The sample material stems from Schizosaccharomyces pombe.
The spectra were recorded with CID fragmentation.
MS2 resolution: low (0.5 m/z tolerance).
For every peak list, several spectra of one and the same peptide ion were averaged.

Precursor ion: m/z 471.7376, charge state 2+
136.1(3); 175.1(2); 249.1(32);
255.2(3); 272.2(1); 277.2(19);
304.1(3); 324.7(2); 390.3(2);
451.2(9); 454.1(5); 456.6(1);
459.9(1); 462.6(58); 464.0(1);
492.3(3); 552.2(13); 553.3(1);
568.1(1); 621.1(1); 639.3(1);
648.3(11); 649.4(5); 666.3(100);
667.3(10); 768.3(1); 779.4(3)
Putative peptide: YLNTFER, high, 99%
Bonds covered: 6 of 6
Protein's organism: Schizosaccharomyces pombe
Order taken from the database: none
Peak identities:
175.1  y1
304.1  y2
451.2  y3
552.2  y4
666.3  y5
779.4  y6
277.2  b2
492.3  b4
639.3  b5
768.3  b6
648.3  y5-H2O
249.1  a2
462.6  precursor-H2O 2+
553.3  y4 isotope
649.4  y5-H2O isotope
667.3  y5 isotope